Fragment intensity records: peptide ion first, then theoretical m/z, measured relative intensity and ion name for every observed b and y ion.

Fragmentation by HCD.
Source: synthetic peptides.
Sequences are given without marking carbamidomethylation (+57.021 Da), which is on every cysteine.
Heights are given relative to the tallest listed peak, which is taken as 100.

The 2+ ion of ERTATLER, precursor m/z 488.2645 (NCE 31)
175.119 77 y1
286.151 13 b2
304.162 10 y2
417.246 6 y3
423.743 100 y7++
458.236 9 b4
518.293 10 y4
559.283 9 b5
589.330 16 y5
672.367 25 b6
690.378 33 y6
801.410 43 b7

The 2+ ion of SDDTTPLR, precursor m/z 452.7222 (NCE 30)
175.119 19 y1
203.066 53 b2
318.093 21 b3
385.256 72 y3
409.206 5 y7++
419.141 8 b4
486.303 48 y4
587.351 54 y5
702.378 100 y6
817.405 14 y7

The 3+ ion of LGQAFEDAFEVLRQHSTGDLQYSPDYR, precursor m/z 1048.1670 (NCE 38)
171.113 9 b2
175.119 19 y1
299.171 20 b3
338.182 100 y2
370.208 5 b4
453.209 1 y3
550.262 6 y4
637.294 6 y5
800.357 4 y6
911.927 1 y15++
928.416 4 y7
965.476 1 b17++
968.469 1 y16++
1018.003 3 y17++
1041.500 17 y8
1051.500 1 b19++
1082.525 1 y18++
1156.059 2 y19++
1156.527 2 y9
1191.577 6 y20++
1213.548 2 y10
1249.091 1 y21++
1253.604 1 b22++
1313.612 2 y22++
1314.596 5 y11
1345.646 1 b24++
1387.146 2 y23++
1401.628 4 y12
1422.665 1 y24++
1486.694 1 y25++
1538.687 2 y13
1666.746 1 y14

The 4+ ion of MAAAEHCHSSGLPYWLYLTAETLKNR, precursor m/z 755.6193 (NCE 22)
203.085 37 b2
274.122 16 b3
289.162 6 y2
454.679 17 b8++
498.195 17 b9++
541.711 11 b10++
570.221 16 b11++
589.986 38 y14+++
604.835 11 y10++
626.763 67 b12++
661.377 6 y11++
750.395 19 y19+++
754.417 10 y12++
803.739 13 y20+++
831.468 11 y7
849.425 17 y21+++
884.475 100 y14++
892.439 22 y22+++
906.403 15 b16++
916.118 20 y23+++
932.516 14 y8
939.797 94 y24+++
963.476 49 y25+++
969.528 9 y16++
1013.044 22 y17++
1056.560 14 y18++
1252.520 14 b12

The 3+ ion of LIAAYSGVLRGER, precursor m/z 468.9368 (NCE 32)
175.119 5 y1
227.175 6 b2
259.146 1 y4++
298.213 1 b3
304.162 1 y2
315.688 1 y5++
361.183 1 y3
365.222 1 y6++
369.250 1 b4
393.733 1 y7++
437.249 3 y8++
517.284 1 y4
518.780 8 y9++
554.299 14 y10++
589.817 100 y11++
630.368 1 y5
646.359 9 y12++
729.437 1 y6
786.458 1 y7
873.490 1 y8
1036.553 1 y9

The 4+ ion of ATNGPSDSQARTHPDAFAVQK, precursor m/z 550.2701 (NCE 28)
147.113 12 y1
173.092 28 b2
275.171 4 y2
287.135 2 b3
344.156 6 b4
374.240 1 y3
438.235 32 y8++
445.277 1 y4
519.271 10 y14+++
557.613 9 y15+++
586.624 16 y16+++
592.345 1 y5
618.975 91 y17+++
637.982 100 y18+++
641.970 5 b19+++
662.305 4 b13++
663.382 5 y6
670.857 2 y12++
675.996 86 y19+++
709.679 5 y20+++
778.402 13 y14++
778.409 13 y7
835.916 7 y15++
875.462 15 y8
879.432 9 y16++
927.958 9 y17++

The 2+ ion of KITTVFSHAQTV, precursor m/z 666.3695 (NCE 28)
110.071 2 imm(H)
118.086 3 y1
219.134 15 y2
242.186 20 b2
343.234 11 b3
347.193 10 y3
418.230 3 y4
444.282 4 b4
457.758 10 b8++
493.277 15 b9++
543.350 15 b5
555.289 15 y5
557.306 75 b10++
607.830 46 b11++
642.321 23 y6
690.419 11 b6
777.451 3 b7
789.389 39 y7
888.457 13 y8
914.509 17 b8
985.547 29 b9
989.505 23 y9
1090.553 100 y10
1113.605 12 b10
1203.637 30 y11